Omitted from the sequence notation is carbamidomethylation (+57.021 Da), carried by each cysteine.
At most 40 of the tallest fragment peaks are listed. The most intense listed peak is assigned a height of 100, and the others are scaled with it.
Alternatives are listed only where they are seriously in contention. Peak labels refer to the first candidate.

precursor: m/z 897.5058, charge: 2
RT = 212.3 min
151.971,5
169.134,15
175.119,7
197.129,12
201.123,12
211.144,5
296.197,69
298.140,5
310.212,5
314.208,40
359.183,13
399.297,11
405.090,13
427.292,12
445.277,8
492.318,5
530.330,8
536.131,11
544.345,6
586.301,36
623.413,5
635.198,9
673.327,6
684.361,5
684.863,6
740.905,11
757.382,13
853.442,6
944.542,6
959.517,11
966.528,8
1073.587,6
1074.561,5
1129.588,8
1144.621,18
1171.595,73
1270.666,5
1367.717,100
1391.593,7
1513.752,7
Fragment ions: {"169.13": "internal PV-CO", "175.12": "y1", "197.13": "internal PV", "201.12": "b2", "211.14": "internal LP", "296.20": "b3-H2O", "310.21": "internal LPV", "314.21": "b3", "399.30": "a4", "427.29": "b4", "530.33": "y4", "586.30": "y11++", "623.41": "b6", "684.36": "y13++", "684.86": "y13++ isotope", "740.91": "y14++", "959.52": "y9", "1171.60": "y11", "1270.67": "y12", "1367.72": "y13"}
Match: LSILPVPDATAADLLER, 0.99
Molecular formula: C80H136N20O26
Monoisotopic mass: 1792.9935 Da
Precursor error: +2.0 ppm
Share of listed intensity explained: 73%
Bonds covered: 8 of 16
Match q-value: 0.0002
Neutral mass: 1792.997 Da
Residues whose order the peaks leave open: L1-S2, P7-D8, A9-D13, L14-E16
Apparently also in the isolation window: CTCMVAEESAIVLQGK (2+), giving y4 445.28, y5 544.35, y9 944.54, y10 1073.59, y11 1144.62

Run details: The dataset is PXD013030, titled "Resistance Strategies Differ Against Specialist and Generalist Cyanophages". Experimental condition: organism: Synechococcus; treatment: cyanophage infection. The proteins were cleaved with trypsin. Spectra were recorded on Q Exactive using HCD fragmentation.